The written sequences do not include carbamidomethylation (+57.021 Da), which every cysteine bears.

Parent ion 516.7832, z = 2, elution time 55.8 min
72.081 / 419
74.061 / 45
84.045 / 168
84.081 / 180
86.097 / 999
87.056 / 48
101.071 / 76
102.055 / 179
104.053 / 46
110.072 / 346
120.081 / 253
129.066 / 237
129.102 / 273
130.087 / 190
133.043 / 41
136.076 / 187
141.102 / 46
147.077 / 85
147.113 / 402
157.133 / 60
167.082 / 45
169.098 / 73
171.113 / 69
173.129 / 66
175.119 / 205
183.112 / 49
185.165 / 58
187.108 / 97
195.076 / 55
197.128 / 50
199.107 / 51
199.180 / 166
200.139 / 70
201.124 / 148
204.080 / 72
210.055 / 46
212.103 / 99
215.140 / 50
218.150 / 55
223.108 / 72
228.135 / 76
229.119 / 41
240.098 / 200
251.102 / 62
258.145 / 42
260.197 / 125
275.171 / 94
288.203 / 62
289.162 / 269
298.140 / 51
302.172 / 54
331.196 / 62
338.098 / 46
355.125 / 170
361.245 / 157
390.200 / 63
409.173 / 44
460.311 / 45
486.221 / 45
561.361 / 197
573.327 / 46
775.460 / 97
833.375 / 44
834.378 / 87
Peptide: EQDVTVTLK
Match confidence: 0.99
Modifications: none
Calculated monoisotopic mass: 1031.5499 Da
Precursor error: +1.9 ppm
Matched intensity: 49%
Backbone bonds with an ion: 6 of 8
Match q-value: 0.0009
From protein: TEP1-F (tep-1, Q7YTU0)
Protein's organism: Caenorhabditis elegans
Neutral mass: 1031.552 Da
Residues whose order the peaks leave open: E1-Q2, D3-V4
Fragment assignments:
72.081 / 419 (imm(V))
74.061 / 45 (imm(T))
84.045 / 168 (imm(E-H2O))
84.081 / 180 (imm(K-NH3))
86.097 / 999 (imm(L/I))
87.056 / 48 (?)
101.071 / 76 (imm(Q))
102.055 / 179 (a1)
104.053 / 46 (?)
110.072 / 346 (?)
120.081 / 253 (?)
129.066 / 237 (?)
129.102 / 273 (y1-H2O)
130.087 / 190 (y1-NH3)
133.043 / 41 (?)
136.076 / 187 (?)
141.102 / 46 (?)
147.077 / 85 (?)
147.113 / 402 (y1)
157.133 / 60 (?)
167.082 / 45 (?)
169.098 / 73 (?)
171.113 / 69 (?)
173.129 / 66 (?)
175.119 / 205 (?)
183.112 / 49 (?)
185.165 / 58 (?)
187.108 / 97 (?)
195.076 / 55 (?)
197.128 / 50 (?)
199.107 / 51 (?)
199.180 / 166 (?)
200.139 / 70 (?)
201.124 / 148 (?)
204.080 / 72 (?)
210.055 / 46 (?)
212.103 / 99 (?)
215.140 / 50 (?)
218.150 / 55 (?)
223.108 / 72 (?)
228.135 / 76 (?)
229.119 / 41 (?)
240.098 / 200 (b2-H2O)
251.102 / 62 (?)
258.145 / 42 (?)
260.197 / 125 (y2)
275.171 / 94 (?)
288.203 / 62 (?)
289.162 / 269 (?)
298.140 / 51 (?)
302.172 / 54 (int TVT)
331.196 / 62 (?)
338.098 / 46 (?)
355.125 / 170 (b3-H2O)
361.245 / 157 (y3)
390.200 / 63 (?)
409.173 / 44 (?)
460.311 / 45 (y4)
486.221 / 45 (?)
561.361 / 197 (y5)
573.327 / 46 (?)
775.460 / 97 (y7)
833.375 / 44 (?)
834.378 / 87 (?)

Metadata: Organisms in this study: Caenorhabditis elegans and Homo sapiens. Protease used: trypsin. Mass spectrometer: Q Exactive HF. Fragmentation method: HCD.